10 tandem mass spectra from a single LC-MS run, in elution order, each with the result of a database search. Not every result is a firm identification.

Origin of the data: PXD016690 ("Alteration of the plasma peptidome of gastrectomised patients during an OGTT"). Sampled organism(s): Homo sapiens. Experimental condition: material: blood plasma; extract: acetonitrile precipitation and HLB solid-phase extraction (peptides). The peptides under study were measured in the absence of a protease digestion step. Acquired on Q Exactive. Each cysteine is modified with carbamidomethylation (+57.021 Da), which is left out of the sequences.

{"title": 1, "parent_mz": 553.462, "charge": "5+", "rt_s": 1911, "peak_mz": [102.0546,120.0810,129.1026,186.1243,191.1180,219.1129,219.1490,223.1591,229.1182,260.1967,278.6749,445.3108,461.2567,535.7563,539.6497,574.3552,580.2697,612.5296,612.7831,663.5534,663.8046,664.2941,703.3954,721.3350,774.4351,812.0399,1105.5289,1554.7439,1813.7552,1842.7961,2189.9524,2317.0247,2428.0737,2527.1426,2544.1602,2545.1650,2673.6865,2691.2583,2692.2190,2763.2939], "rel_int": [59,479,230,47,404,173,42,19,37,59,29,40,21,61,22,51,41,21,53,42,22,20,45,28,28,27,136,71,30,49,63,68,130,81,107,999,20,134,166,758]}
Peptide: AFVEKCCKADDKETCFAEEGKKL
Posterior probability: 90%
Chemical formula: C117H187N31O40S3; From protein: Albumin (ALB, P02768)
Annotated peaks: 260.1967: y2+, 445.3108: y4+, 223.1591: y4++, 574.3552: y5+, 703.3954: y6+, 774.4351: y7+, 461.2567: y8++, 1554.7439: y13+, 2317.0247: y19+, 2545.1650: y21+, 2692.2190: y22+, 219.1129: b2+, 1842.7961: b15+, 2189.9524: b18+, 278.6749: y5-H2O++, 2428.0737: y20-H2O+, 2527.1426: y21-H2O+, 191.1180: a2+, 186.1243: int. GK, 229.1182: int. VE, 102.0546: imm E, 120.0810: imm F

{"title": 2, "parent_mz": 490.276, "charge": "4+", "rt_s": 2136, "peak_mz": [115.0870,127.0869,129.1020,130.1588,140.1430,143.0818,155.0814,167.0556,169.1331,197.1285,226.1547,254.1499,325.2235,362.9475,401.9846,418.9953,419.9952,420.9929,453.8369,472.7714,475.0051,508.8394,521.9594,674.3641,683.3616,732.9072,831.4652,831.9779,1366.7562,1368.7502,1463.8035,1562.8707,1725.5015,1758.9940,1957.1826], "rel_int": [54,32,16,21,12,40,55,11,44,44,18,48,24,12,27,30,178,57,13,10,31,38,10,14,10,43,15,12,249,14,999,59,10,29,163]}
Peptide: AAGPVVPPCPGRIRHFKV
Posterior probability: 90%
Chemical formula: C89H144N28O20S; From protein: Alpha-2-HS-glycoprotein (AHSG, P02765)
Annotated peaks: 197.1285: y3++, 1366.7562: y11+, 1463.8035: y12+, 1562.8707: y13+, 1758.9940: y15+, 143.0818: b2+, 115.0870: a2+, 127.0869: int. GP-CO, 155.0814: int. GP, 254.1499: int. GPV

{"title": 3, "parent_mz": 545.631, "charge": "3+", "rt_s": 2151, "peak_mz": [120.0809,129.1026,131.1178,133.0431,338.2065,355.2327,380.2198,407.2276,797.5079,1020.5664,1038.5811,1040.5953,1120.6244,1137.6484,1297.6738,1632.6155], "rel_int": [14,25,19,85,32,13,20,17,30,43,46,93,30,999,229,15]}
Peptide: [Gln->pyro-Glu]-QLLCPGGEAPRARKV
Posterior probability: 90%
Chemical formula: C70H119N23O20S; From protein: Sclerostin (SOST, Q9BQB4)
Annotated peaks: 797.5079: y7+, 1040.5953: y10+, 1137.6484: y11+, 1297.6738: y12+, 338.2065: b3+, 1120.6244: y11-NH3+, 133.0431: imm C(cam)

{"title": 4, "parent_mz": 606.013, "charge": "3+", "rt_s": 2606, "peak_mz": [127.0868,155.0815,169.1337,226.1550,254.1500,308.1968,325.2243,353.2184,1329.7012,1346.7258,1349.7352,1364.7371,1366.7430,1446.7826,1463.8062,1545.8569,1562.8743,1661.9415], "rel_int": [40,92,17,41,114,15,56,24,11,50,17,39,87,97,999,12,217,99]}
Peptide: GPVVPPCPGRIRHFKV
Posterior probability: 90%
Chemical formula: C83H134N26O18S; From protein: Alpha-2-HS-glycoprotein (AHSG, P02765)
Annotated peaks: 1366.7430: y11+, 1463.8062: y12+, 1562.8743: y13+, 1661.9415: y14+, 155.0815: b2+, 254.1500: b3+, 353.2184: b4+, 1349.7352: y11-NH3+, 1446.7826: y12-NH3+, 1545.8569: y13-NH3+, 127.0868: a2+, 226.1550: a3+, 325.2243: a4+

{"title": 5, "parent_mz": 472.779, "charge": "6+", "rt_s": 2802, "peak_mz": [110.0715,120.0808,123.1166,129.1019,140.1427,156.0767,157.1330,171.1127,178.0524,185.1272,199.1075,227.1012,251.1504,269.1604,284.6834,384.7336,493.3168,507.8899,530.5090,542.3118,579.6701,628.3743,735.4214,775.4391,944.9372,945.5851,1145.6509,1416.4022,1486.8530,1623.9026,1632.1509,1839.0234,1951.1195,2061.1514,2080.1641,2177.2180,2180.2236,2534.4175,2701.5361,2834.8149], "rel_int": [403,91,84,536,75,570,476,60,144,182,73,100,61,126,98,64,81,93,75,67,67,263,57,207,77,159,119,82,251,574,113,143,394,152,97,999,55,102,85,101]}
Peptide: IAIKQTPELTLHEIVCPKKLHILH
Posterior probability: 99%
Chemical formula: C130H219N35O33S; From protein: ADAM DEC1 (ADAMDEC1, O15204)
Annotated peaks: 156.0767: y1+, 269.1604: y2+, 493.3168: y8++, 1145.6509: y9+, 1486.8530: y12+, 1623.9026: y13+, 579.6701: y14+++, 1951.1195: y16+, 2080.1641: y17+, 2177.2180: y18+, 2534.4175: y21+, 185.1272: b2+, 251.1504: y2-H2O+, 735.4214: y12-NH3++, 2701.5361: y23-NH3+, 157.1330: a2+, 171.1127: int. TP-CO, 199.1075: int. TP, 227.1012: int. PE, 110.0715: imm H

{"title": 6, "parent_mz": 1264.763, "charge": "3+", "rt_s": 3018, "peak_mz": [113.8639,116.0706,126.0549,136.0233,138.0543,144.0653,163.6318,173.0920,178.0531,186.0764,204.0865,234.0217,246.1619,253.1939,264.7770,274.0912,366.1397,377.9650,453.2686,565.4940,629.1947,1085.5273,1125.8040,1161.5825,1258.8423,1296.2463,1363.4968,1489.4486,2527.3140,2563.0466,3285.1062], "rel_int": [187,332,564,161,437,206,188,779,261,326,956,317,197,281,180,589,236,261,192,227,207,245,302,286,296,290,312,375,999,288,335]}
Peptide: unidentified

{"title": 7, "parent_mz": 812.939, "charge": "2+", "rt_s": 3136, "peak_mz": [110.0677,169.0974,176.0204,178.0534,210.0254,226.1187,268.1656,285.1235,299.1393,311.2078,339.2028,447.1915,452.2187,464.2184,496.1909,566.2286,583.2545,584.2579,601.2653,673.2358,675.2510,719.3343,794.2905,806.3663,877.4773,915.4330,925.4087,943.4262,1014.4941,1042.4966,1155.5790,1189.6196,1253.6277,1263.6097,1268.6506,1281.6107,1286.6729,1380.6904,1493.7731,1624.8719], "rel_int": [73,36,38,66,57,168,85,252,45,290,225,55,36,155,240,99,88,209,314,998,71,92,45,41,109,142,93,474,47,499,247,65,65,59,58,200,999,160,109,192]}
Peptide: APGLPPAGSPPDSHVLL
Posterior probability: 99%
Chemical formula: C74H117N19O22; From protein: Alpha-2-HS-glycoprotein (AHSG, P02765)
Annotated peaks: 877.4773: y8+, 1189.6196: y12+, 1286.6729: y13+, 169.0974: b2+, 226.1187: b3+, 339.2028: b4+, 1281.6107: b14+, 1380.6904: b15+, 1493.7731: b16+, 1263.6097: b14-H2O+, 311.2078: a4+, 1253.6277: a14+, 1624.8719: p+, 268.1656: int. PGL

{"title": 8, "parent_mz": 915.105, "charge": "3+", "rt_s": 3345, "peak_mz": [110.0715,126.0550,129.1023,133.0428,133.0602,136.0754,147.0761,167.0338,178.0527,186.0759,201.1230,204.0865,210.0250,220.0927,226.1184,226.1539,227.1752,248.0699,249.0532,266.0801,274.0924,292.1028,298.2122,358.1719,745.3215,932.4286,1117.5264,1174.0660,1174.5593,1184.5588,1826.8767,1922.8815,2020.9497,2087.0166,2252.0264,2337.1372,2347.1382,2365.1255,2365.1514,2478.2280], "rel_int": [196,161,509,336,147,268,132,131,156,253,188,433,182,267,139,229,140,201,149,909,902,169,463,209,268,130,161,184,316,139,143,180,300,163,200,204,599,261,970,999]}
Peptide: EASNCFAIRHFENKFAVETLICS
Posterior probability: 60%
Could also be: anything else (prob. 40%)
Annotated peaks: 266.0801: y2+, 1922.8815: b16+, 2252.0264: b19+, 2365.1514: b20+, 2478.2280: b21+, 248.0699: y2-H2O+, 1117.5264: b19-H2O++, 2347.1382: b20-H2O+, 1174.0660: b20-H2O++, 1174.5593: b20-NH3++, 2337.1372: a20+, 227.1752: int. LI, 110.0715: imm H, 133.0428: imm C(cam)

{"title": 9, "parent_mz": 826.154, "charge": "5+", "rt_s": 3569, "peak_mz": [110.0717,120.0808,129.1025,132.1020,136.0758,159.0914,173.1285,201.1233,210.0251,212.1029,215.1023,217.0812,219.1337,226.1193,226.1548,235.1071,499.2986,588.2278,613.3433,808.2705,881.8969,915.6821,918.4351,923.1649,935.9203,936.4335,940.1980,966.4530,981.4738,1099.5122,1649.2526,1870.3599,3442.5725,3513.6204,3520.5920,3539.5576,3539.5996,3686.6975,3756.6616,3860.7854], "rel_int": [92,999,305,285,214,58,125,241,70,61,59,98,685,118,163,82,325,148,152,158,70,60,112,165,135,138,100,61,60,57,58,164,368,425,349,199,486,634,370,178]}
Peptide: no reliable match

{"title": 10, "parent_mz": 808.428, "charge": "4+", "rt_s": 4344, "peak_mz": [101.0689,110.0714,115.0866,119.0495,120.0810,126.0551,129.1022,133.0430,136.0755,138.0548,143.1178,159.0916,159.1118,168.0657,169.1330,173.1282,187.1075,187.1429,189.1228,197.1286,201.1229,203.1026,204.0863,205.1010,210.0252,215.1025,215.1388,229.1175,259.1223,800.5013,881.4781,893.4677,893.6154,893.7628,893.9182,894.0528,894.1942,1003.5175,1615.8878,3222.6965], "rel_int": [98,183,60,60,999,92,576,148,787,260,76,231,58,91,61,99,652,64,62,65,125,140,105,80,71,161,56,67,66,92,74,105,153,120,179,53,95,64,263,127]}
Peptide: no reliable match